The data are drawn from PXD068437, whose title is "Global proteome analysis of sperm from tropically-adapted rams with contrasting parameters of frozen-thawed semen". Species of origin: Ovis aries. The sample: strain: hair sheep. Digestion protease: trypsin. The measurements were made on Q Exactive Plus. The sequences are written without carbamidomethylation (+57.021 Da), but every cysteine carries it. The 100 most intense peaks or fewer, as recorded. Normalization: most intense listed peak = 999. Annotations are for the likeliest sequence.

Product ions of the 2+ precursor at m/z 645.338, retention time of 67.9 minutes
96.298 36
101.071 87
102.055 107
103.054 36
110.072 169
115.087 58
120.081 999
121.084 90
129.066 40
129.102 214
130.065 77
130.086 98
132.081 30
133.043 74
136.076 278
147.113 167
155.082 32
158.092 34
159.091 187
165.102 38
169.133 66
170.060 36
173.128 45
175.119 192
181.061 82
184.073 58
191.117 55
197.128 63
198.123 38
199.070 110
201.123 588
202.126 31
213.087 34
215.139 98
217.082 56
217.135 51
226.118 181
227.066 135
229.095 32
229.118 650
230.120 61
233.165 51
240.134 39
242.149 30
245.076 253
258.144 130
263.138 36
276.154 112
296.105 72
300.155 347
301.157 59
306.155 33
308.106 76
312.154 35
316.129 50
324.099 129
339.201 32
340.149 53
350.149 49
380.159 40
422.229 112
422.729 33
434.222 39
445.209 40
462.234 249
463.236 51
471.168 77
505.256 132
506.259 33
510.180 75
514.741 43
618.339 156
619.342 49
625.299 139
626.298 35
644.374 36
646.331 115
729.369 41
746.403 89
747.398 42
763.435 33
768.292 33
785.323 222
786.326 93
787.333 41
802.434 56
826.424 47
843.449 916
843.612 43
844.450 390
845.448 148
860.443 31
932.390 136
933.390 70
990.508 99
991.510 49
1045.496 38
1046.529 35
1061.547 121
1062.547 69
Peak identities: 175.119 (y1), 505.256 (y4), 618.339 (y5), 746.403 (y6), 843.449 (y7), 422.229 (y7++), 990.508 (y8), 1061.547 (y9), 229.118 (b2), 300.155 (b3), 158.092 (y1-NH3), 729.369 (y6-NH3), 826.424 (y7-NH3), 201.123 (a2), 198.123 (int. PQ-CO), 226.118 (int. PQ), 242.149 (int. QL), 339.201 (int. PQL), 101.071 (Imm-Q), 120.081 (Imm-F), 133.043 (Imm-C(cam)), 121.084 (Imm-F isotope), 202.126 (a2 isotope), 230.120 (b2 isotope), 301.157 (b3 isotope), 422.729 (y7++ isotope), 506.259 (y4 isotope), 619.342 (y5 isotope), 844.450 (y7 isotope), 845.448 (y7 2nd isotope), 991.510 (y8 isotope), 1062.547 (y9 isotope)
Putative peptide: DIAFPQLGLCR (prob. 99%)
Elemental formula: C57H92N16O16S
Matched intensity: 52%
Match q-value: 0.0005
Measured neutral mass: 1288.661 Da
Residues the ladder does not order: D1-I2, G8-C10